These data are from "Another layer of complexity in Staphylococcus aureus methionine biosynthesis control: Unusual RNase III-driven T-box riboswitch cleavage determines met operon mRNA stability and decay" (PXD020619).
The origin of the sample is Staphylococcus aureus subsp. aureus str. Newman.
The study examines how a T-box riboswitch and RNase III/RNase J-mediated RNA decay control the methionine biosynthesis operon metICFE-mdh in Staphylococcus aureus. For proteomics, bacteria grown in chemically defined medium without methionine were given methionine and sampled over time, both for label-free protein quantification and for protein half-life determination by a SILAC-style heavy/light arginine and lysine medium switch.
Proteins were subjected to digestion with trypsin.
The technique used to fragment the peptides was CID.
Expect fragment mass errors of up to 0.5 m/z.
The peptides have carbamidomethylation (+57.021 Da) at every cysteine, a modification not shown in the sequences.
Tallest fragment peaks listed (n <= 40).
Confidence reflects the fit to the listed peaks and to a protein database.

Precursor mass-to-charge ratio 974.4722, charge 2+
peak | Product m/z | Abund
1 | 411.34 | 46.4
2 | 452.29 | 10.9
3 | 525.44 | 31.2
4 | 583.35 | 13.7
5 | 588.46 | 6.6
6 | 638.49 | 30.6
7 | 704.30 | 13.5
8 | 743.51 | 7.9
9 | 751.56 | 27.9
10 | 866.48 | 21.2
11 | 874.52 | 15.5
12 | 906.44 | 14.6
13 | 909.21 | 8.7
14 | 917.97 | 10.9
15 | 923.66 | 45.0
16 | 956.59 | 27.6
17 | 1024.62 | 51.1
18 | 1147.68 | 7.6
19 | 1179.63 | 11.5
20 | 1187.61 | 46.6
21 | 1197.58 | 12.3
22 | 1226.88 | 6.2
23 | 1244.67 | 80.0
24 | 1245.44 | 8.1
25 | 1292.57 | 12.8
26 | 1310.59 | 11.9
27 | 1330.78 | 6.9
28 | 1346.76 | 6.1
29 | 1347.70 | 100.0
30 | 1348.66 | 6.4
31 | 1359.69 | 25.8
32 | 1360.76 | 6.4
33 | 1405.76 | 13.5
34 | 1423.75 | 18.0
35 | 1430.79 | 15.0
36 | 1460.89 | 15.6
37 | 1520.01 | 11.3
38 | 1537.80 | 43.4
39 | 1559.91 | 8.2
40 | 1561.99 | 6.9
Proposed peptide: ISEGTICYTGDILNPER[Label:13C(6)15N(4)] [99%]
Modifications: a heavy SILAC label on R17
Monoisotopic mass: 1946.9283 Da
Precursor mass error: +0.8 ppm
Intensity explained: 73%
Backbone bonds with an ion: 13 of 16
Protein: Pyruvate carboxylase (pycA, A0A0H3JRU9)
Taxon: Staphylococcus aureus
Neutral mass: 1946.930 Da
Fragment ions: 411.34 = y3 | 525.44 = y4 | 638.49 = y5 | 751.56 = y6 | 866.48 = y7 | 923.66 = y8 | 1024.62 = y9 | 1187.61 = y10 | 1347.70 = y11 | 1460.89 = y12 | 1561.99 = y13 | 874.52 = y15^2 | 917.97 = y16^2 | 1197.58 = b11 | 1310.59 = b12 | 1423.75 = b13 | 1537.80 = b14 | 1330.78 = y11-NH3 | 909.21 = y16-H2O^2 | 583.35 = b6-H2O | 743.51 = b7-H2O | 906.44 = b8-H2O | 1179.63 = b11-H2O | 1292.57 = b12-H2O | 1405.76 = b13-H2O | 1348.66 = y11 M+1